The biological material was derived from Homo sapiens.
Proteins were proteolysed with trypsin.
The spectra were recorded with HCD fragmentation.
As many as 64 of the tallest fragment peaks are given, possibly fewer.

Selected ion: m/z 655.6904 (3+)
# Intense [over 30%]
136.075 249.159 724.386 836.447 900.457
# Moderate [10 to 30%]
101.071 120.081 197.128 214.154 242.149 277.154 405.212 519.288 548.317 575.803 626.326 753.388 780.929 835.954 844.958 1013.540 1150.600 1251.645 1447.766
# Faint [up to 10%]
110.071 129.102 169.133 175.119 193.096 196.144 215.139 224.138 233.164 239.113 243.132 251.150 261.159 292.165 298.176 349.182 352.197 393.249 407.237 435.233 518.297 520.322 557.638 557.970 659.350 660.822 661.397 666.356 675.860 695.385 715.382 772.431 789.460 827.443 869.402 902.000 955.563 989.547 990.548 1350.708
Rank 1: YIQLPVTHLFSFGLSSR [99%]
Elemental formula: C93H141N23O24 | Calculated mass: 1964.0520 Da | Measured neutral mass: 1964.049 Da | Order not fixed by the main ion series: Y1-I2, G13-L14
Fragment assignments:
* 101.07 = immonium Q
* 110.07 = immonium H
* 120.08 = immonium F
* 136.08 = immonium Y
* 169.13 = internal-PV-CO
* 175.12 = y(1)
* 197.13 = internal-PV
* 214.15 = internal-IQ-CO
* 233.16 = internal-LF-CO
* 239.11 = internal-TH
* 242.15 = internal-IQ
* 249.16 = a(2)
* 251.15 = internal-HL
* 261.16 = internal-LF
* 277.15 = b(2)
* 298.18 = internal-PVT
* 349.18 = y(3)
* 352.20 = internal-THL
* 405.21 = b(3)
* 435.23 = internal-PVTH
* 518.30 = b(4)
* 519.29 = y(5)
* 548.32 = internal-PVTHL
* 575.80 = y(10)²⁺
* 626.33 = y(11)²⁺
* 666.36 = y(6)
* 675.86 = y(12)²⁺
* 695.39 = internal-PVTHLF
* 715.38 = b(12)-NH3²⁺
* 724.39 = y(13)²⁺
* 753.39 = y(7)
* 780.93 = y(14)²⁺
* 835.95 = y(15)-H2O²⁺
* 836.45 = y(15)-NH3²⁺
* 844.96 = y(15)²⁺
* 900.46 = y(8)
* 1013.54 = y(9)
* 1150.60 = y(10)
* 1251.65 = y(11)
* 1350.71 = y(12)
* 1447.77 = y(13)